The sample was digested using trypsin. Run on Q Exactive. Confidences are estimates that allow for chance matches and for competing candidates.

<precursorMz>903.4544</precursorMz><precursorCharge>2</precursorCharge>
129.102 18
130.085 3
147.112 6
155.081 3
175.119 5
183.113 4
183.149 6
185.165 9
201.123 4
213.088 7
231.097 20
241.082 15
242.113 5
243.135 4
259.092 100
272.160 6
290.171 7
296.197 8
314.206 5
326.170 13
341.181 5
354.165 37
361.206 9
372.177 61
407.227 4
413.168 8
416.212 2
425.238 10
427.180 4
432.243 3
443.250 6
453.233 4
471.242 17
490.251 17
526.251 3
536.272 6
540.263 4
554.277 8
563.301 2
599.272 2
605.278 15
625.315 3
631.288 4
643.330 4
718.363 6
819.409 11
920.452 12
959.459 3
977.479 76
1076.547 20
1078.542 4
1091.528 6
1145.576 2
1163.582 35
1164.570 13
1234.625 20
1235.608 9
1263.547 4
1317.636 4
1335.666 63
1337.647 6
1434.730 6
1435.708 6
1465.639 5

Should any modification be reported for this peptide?
Reportable modification: yes; methylation on E16.

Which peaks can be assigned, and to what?
147.11 [y1], 290.17 [y2], 361.21 [y3], 490.25 [y4], 605.28 [y5], 718.36 [y6], 819.41 [y7], 920.45 [y8], 977.48 [y9], 1076.55 [y10], 1163.58 [y11], 1234.63 [y12], 1335.67 [y13], 1434.73 [y14], 259.09 [b2], 372.18 [b3], 471.24 [b4], 643.33 [b6], 129.10 [y1-H2O], 130.09 [y1-NH3], 272.16 [y2-H2O], 959.46 [y9-H2O], 1145.58 [y11-H2O], 241.08 [b2-H2O], 354.17 [b3-H2O], 453.23 [b4-H2O], 554.28 [b5-H2O], 625.32 [b6-H2O], 231.10 [a2], 443.25 [a4], 183.11 [internal VT-H2O], 201.12 [internal VT], 243.14 [internal EL], 296.20 [internal LVT-H2O], 314.21 [internal LVT]

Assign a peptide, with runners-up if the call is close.
* EELVTASVGTTLDEAE[Methyl]K: highly likely, 90%

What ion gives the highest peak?
m/z 259.092 is due to b2, that is, the first 2 residues (EE), charge 1+.

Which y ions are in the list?
y1, y2, y3, y4, y5, y6, y7, y8, y9, y10, y11, y12, y13 and y14.